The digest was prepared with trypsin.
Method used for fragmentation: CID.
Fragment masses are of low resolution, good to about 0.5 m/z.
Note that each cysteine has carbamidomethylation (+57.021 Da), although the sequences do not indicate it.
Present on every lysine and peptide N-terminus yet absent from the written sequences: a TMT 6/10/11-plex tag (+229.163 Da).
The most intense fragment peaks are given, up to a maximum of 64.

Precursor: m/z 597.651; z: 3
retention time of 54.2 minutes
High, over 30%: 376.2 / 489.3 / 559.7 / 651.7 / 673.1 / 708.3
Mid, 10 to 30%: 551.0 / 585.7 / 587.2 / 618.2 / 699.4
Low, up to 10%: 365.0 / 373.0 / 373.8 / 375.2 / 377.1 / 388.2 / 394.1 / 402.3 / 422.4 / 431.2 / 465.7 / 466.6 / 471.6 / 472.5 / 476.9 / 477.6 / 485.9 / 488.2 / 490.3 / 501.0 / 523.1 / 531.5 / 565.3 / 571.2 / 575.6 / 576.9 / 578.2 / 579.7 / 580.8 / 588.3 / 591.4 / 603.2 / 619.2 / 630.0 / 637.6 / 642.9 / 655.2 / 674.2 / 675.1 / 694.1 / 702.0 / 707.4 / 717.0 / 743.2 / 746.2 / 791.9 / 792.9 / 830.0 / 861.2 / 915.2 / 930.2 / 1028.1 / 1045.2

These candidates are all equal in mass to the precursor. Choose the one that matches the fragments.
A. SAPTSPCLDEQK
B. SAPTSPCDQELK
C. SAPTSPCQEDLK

B, peptide SAPTSPCDQELK. Tally of matched b and y ions: 10 for A, 14 for B and 10 for C.

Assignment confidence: very high, 99%
Assignments: 376.2 y1, 377.1 y1 iso1, 388.2 b2, 431.2 y5^2, 465.7 b7^2, 489.3 y2, 490.3 y2 iso1, 523.1 b8^2, 551.0 y7-18^2, 559.7 y7^2, 578.2 b9-18^2, 587.2 b9^2, 603.2 y8^2, 618.2 y3, 619.2 y3 iso1, 642.9 b10-18^2, 651.7 b10^2, 673.1 b5, 674.2 b5 iso1, 699.4 b11-18^2, 708.3 b11^2